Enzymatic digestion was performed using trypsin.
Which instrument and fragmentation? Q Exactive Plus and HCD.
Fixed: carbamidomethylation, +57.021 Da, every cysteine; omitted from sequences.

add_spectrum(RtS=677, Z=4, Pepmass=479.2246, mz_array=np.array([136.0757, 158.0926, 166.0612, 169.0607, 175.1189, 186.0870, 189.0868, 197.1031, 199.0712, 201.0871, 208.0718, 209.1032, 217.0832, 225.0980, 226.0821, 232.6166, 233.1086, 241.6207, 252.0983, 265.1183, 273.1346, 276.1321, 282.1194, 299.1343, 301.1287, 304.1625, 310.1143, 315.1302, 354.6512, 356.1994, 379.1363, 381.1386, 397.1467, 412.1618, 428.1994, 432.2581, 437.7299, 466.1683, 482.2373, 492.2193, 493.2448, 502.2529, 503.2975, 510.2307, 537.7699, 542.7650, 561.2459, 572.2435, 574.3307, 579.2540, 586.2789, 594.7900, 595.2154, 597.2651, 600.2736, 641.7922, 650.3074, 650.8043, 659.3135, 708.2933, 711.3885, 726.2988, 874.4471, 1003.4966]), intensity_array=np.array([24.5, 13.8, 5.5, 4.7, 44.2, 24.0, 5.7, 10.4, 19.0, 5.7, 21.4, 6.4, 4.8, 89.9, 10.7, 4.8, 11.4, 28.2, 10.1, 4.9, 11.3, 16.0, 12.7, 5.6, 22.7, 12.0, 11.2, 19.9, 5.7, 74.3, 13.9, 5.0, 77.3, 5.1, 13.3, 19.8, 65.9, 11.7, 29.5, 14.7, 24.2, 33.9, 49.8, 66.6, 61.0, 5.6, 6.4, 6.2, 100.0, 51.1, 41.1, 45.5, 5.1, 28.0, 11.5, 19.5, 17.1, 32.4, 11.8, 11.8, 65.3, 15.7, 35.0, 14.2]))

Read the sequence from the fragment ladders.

From precursor m/z 479.2246 and charge 4+, the neutral mass comes to 1912.869 Da.

y series (read from the C-terminus; start 19.018, water plus a proton):
y1 175.1189: +156.1011 = R
y2 304.1625: +129.0436 = E
y3 432.2581: +128.0956 = K
y4 503.2975: +71.0394 = A
y5 574.3307: +71.0332 = A
y6 711.3885: +137.0578 = H
y7 874.4471: +163.0586 = Y
y8 1003.4966: +129.0495 = E
Remainder from the last y ion to MH+: 910.38 = residues not identified by this step

b ions read from the N-terminal end; the starting point is a proton (1.007):
b2 225.0980: +224.0907 = possibly H + S
b3 282.1194: +57.0214 = G
b4 397.1467: +115.0273 = D
b5 510.2307: +113.0840 = L/I
b6 597.2651: +87.0344 = S
b7 726.2988: +129.0337 = E

From b 726.2988, y 1003.4966 and the neutral mass: 185.09 = possibly A + N, or G + Q

Reading, N- to C-terminus: [224.0907 Da]GDLSE[185.09 Da]EYHAAKER (unresolved stretches are given as masses). Mass does not tell L from I, so L stands for either.

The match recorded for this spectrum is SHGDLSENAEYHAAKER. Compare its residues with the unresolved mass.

224.0907 = SH (calculated 224.091)
185.09 = NA (calculated 185.080)
The peptide's calculated mass is 1912.866 Da.

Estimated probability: 0.99
Explained peaks:
m/z 136.0757: Y immonium
m/z 158.0926: y1-NH3
m/z 175.1189: y1
m/z 186.0870: int(NA)
m/z 189.0868: int(SE-CO)
m/z 197.1031: a2
m/z 199.0712: int(SE-H2O)
m/z 201.0871: int(AE)
m/z 209.1032: int(HA)
m/z 217.0832: int(SE)
m/z 225.0980: b2
m/z 273.1346: int(YH-CO)
m/z 282.1194: b3
m/z 299.1343: b6(2+)
m/z 301.1287: int(YH)
m/z 304.1625: y2
m/z 310.1143: int(HGD)
m/z 315.1302: int(ENA)
m/z 354.6512: b7-H2O(2+)
m/z 356.1994: y6(2+)
m/z 379.1363: b4-H2O
m/z 397.1467: b4
m/z 412.1618: b8-NH3(2+)
m/z 432.2581: y3
m/z 437.7299: y7(2+)
m/z 482.2373: a5
m/z 492.2193: b5-H2O
m/z 493.2448: y8-H2O(2+)
m/z 502.2529: y8(2+)
m/z 503.2975: y4
m/z 510.2307: b5
m/z 537.7699: y9(2+)
m/z 574.3307: y5
m/z 579.2540: b6-H2O
m/z 586.2789: y10-NH3(2+)
m/z 594.7900: y10(2+)
m/z 597.2651: b6
m/z 650.3074: y11-H2O(2+)
m/z 650.8043: y11-NH3(2+)
m/z 659.3135: y11(2+)
m/z 708.2933: b7-H2O
m/z 711.3885: y6
m/z 726.2988: b7
m/z 874.4471: y7
m/z 1003.4966: y8